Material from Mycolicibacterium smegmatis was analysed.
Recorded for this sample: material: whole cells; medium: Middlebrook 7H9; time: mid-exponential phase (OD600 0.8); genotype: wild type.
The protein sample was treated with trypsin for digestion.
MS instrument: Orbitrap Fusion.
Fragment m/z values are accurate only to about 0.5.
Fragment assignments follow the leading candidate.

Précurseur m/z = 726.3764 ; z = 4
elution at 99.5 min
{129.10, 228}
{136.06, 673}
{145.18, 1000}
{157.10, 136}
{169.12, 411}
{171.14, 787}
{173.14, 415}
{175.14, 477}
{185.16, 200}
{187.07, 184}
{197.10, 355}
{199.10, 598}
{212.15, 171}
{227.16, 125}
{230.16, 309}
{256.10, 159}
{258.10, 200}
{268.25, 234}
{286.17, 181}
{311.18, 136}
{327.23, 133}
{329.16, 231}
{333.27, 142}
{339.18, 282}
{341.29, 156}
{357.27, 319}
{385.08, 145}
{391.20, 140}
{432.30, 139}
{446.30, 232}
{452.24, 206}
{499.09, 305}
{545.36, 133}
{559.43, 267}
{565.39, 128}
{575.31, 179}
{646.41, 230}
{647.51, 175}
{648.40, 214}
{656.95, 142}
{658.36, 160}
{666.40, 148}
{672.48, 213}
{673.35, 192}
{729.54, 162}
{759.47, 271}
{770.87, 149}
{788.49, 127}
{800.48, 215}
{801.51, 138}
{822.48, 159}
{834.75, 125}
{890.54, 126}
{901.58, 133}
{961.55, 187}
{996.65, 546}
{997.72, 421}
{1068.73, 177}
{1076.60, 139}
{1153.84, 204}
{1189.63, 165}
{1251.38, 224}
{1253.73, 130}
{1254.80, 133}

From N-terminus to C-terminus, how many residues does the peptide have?
Peptide length = 28 residues.

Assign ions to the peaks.
145.18: a2; 157.10: y1-H2O; 173.14: b2; 175.14: y1; 212.15: b3-H2O; 230.16: b3; 391.20: y3; 575.31: y5; 646.41: y6; 759.47: y7; 834.75: y23^3+; 890.54: y8; 961.55: y9; 1076.60: y10; 1189.63: y11; 1251.38: y23^2+

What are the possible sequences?
TAGATPVAVALRDHTHDLDAMLAAITDR
Reliability: 99%

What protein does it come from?
Aromatic amino acid aminotransferase (pat, A0R5X8), residues 117 to 144.

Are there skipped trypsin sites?
1; cleavage was missed after R12.